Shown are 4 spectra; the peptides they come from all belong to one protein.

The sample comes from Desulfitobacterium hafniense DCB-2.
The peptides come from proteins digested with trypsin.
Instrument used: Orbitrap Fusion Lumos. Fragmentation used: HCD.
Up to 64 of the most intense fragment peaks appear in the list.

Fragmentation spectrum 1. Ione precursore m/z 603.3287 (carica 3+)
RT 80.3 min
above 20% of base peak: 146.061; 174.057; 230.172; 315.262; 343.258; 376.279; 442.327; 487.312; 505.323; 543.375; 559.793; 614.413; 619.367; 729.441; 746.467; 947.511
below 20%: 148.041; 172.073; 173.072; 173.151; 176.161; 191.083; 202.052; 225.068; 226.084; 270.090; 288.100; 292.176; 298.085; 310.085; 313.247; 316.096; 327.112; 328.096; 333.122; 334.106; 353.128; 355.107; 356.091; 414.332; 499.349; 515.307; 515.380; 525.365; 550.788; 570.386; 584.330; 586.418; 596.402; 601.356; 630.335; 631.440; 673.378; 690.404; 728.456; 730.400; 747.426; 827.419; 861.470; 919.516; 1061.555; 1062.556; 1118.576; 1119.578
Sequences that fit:
1) (tmt)-IVTADW(diox)NGANEK(tmt) (confidence 90%)
Matched peaks:
* 172.073 = int(NG)
* 230.172 = tag ion
* 315.262 = a1
* 333.122 = int(W(diox)N)
* 334.106 = int(DW(diox))
* 343.258 = b1
* 376.279 = y1
* 414.332 = a2
* 442.327 = b2
* 487.312 = y2-H2O
* 505.323 = y2
* 515.380 = a3
* 525.365 = b3-H2O
* 543.375 = b3
* 586.418 = a4
* 596.402 = b4-H2O
* 601.356 = y3-H2O
* 614.413 = b4
* 619.367 = y3
* 673.378 = y4-NH3
* 690.404 = y4
* 729.441 = b5
* 730.400 = y5-NH3
* 747.426 = y5
* 861.470 = y6
* 919.516 = a6
* 947.511 = b6
* 1061.555 = b7
* 1062.556 = b7 isotope
* 1118.576 = b8
* 1119.578 = b8 isotope

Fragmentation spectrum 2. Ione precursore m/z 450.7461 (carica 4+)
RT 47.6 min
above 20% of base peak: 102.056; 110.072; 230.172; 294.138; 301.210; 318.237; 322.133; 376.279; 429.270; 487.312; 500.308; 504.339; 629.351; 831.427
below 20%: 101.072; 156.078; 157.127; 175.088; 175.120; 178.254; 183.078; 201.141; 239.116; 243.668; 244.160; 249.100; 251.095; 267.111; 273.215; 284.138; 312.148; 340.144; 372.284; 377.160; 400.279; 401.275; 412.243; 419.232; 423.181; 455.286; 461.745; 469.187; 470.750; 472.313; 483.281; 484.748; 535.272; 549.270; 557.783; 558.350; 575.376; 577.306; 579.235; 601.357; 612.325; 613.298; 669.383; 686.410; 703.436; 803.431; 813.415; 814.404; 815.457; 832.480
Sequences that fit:
1) (tmt)-AQAEW(ox)HEQAQK(tmt) (confidence 90%)
Matched peaks:
* 101.072 = immonium Q
* 102.056 = immonium E
* 110.072 = immonium H
* 230.172 = tag ion
* 239.116 = int(HE-CO)
* 244.160 = y2-NH3++
* 249.100 = int(HE-H2O)
* 267.111 = int(HE)
* 273.215 = a1
* 301.210 = b1
* 312.148 = int(W(ox)H-CO)
* 340.144 = int(W(ox)H)
* 376.279 = y1
* 401.275 = a2
* 412.243 = b2-NH3
* 429.270 = b2
* 469.187 = int(EW(ox)H)
* 472.313 = a3
* 483.281 = b3-NH3
* 484.748 = b6++
* 487.312 = y2-NH3
* 500.308 = b3
* 504.339 = y2
* 549.270 = b7++
* 558.350 = y3-NH3
* 575.376 = y3
* 577.306 = y7-H2O++
* 601.357 = a4
* 612.325 = b4-NH3
* 613.298 = b8++
* 629.351 = b4
* 686.410 = y4-NH3
* 703.436 = y4
* 803.431 = a5
* 813.415 = b5-H2O
* 814.404 = b5-NH3
* 815.457 = y5-NH3
* 831.427 = b5
* 832.480 = y5

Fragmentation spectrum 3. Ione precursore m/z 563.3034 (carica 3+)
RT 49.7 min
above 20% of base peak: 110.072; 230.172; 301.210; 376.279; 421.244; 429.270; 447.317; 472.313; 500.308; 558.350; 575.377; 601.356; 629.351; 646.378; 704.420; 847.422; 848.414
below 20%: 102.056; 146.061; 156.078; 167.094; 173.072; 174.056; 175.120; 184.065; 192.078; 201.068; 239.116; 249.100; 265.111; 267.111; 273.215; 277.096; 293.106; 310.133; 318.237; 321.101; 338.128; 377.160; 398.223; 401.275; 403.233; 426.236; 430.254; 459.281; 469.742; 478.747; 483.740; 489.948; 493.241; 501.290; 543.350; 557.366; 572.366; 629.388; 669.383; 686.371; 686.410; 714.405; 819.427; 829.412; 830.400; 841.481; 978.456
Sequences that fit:
1) (tmt)-AQAEW(diox)HEQAK(tmt) (confidence 90%)
Matched peaks:
* 102.056 = immonium E
* 110.072 = immonium H
* 230.172 = tag ion
* 239.116 = int(HE-CO)
* 249.100 = int(HE-H2O)
* 267.111 = int(HE)
* 273.215 = a1
* 301.210 = b1
* 376.279 = y1
* 401.275 = a2
* 421.244 = y5++
* 429.270 = b2
* 447.317 = y2
* 472.313 = a3
* 483.740 = b6-H2O++
* 500.308 = b3
* 557.366 = y3-H2O
* 558.350 = y3-NH3
* 575.377 = y3
* 601.356 = a4
* 629.351 = b4
* 686.410 = y4-H2O
* 704.420 = y4
* 819.427 = a5
* 829.412 = b5-H2O
* 830.400 = b5-NH3
* 841.481 = y5
* 847.422 = b5

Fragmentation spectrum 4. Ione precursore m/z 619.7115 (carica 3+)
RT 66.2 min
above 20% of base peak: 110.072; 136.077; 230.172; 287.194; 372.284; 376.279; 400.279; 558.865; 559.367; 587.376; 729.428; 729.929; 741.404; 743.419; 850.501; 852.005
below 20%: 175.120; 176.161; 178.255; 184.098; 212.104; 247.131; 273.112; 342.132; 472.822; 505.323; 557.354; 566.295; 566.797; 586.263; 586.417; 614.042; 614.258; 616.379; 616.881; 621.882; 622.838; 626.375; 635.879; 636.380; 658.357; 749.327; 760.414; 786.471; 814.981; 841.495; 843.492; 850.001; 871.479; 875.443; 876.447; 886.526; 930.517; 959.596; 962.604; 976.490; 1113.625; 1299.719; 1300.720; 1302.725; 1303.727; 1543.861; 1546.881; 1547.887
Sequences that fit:
1) (tmt)-GIPEDATK(tmt)PNK(tmt) (confidence 99%)
Matched peaks:
* 230.172 = tag ion
* 287.194 = b1
* 342.132 = int(PED)
* 372.284 = a2
* 376.279 = y1
* 400.279 = b2
* 472.822 = y4++
* 558.865 = y6++
* 559.367 = y6++ isotope
* 587.376 = y3
* 614.042 = precursor-NH3+++
* 616.379 = y7++
* 616.881 = y7++ isotope
* 626.375 = b4
* 635.879 = b8++
* 636.380 = b8++ isotope
* 729.428 = y9++
* 729.929 = y9++ isotope
* 741.404 = b5
* 871.479 = int(PEDATK(tmt))

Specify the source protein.
Major membrane immunogen, membrane-anchored lipoprotein (Dhaf_1503, B8FP30).

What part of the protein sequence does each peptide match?
IVTADWNGANEK (72-83), AQAEWHEQAQK (105-115), AQAEWHEQAK (232-241), GIPEDATKPNK (332-342).

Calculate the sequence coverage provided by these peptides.
covered=44; length=415 residues; coverage=11%